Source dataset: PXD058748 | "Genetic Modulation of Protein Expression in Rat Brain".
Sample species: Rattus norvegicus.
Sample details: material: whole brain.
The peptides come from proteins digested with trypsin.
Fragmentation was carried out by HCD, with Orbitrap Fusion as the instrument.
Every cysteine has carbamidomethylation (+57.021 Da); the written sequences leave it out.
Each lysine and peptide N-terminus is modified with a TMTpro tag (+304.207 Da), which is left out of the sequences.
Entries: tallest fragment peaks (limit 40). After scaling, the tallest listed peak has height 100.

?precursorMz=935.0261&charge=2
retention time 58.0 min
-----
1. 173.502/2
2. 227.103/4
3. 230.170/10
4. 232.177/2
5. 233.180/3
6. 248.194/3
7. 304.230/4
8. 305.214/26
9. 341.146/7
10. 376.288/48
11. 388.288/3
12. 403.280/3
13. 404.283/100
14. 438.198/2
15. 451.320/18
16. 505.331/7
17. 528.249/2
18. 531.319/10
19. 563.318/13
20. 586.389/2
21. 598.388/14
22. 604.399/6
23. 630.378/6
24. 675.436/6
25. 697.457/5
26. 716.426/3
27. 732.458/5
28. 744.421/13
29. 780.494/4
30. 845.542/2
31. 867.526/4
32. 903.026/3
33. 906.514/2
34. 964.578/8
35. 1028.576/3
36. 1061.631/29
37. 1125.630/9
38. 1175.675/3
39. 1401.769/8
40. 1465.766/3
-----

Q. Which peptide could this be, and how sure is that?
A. VPENPPSM[Oxidation]VFK
Probability correct: 99%
Runners-up: none found

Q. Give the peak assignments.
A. y1 451.320 | y2 598.388 | y3 697.457 | y6 1028.576 | y7 1125.630 | y7++ 563.318 | y10 1465.766 | b1 404.283 | b3 630.378 | b4 744.421 | y4-CH4SO 780.494 | y5-CH4SO 867.526 | y6-CH4SO 964.578 | y7-CH4SO 1061.631 | y7-CH4SO++ 531.319 | y8-CH4SO 1175.675 | y10-CH4SO 1401.769 | a1 376.288 | a4 716.426 | prec-CH4SO++ 903.026 | PE internal 227.103 | PEN internal 341.146 | PENP internal 438.198 | PPSM[Oxidation]V internal 528.249 | whole tag 305.214

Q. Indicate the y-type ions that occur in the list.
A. y1, y2, y3, y6, y7 and y10.